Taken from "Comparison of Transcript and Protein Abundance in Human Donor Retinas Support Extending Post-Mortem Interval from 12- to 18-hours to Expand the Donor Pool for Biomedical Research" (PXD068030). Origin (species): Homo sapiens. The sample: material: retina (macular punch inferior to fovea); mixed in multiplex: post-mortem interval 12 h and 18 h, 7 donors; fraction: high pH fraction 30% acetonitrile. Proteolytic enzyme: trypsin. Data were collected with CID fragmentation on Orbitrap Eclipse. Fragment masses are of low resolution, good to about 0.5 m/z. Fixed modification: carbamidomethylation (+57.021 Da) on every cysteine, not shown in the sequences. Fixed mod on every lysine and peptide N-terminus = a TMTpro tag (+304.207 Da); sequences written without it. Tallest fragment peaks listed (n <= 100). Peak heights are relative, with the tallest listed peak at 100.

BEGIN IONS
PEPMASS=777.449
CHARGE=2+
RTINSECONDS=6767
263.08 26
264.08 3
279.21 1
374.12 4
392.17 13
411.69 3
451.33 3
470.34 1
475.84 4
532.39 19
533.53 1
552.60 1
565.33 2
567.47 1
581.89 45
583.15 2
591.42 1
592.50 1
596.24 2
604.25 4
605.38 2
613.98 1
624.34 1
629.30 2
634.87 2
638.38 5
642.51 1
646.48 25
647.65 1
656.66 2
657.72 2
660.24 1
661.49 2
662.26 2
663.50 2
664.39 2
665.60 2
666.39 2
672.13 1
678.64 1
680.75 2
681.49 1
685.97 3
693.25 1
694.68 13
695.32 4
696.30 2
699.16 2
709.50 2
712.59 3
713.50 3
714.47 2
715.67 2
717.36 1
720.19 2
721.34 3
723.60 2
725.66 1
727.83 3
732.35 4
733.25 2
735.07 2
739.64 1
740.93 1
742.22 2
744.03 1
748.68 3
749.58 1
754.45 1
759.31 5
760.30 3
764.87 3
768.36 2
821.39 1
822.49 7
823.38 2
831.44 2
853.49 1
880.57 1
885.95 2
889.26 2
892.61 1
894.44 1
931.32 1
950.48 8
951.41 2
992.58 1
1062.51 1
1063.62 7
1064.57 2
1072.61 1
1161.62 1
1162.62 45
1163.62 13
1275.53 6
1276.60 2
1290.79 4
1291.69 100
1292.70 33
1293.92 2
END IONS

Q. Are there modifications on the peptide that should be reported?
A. No, there is none to report.

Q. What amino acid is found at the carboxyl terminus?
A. F, that is, phenylalanine.

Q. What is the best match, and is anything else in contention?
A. YQLLQLVEPF [firm, 99%]

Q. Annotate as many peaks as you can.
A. 263.08 [y2] | 374.12 [y3-H2O] | 392.17 [y3] | 604.25 [y5] | 605.38 [y5 iso1] | 709.50 [b3] | 732.35 [y6] | 822.49 [b4] | 823.38 [b4 iso1] | 950.48 [b5] | 951.41 [b5 iso1] | 1063.62 [b6] | 1064.57 [b6 iso1] | 1162.62 [b7] | 1163.62 [b7 iso1] | 1291.69 [b8] | 1292.70 [b8 iso1]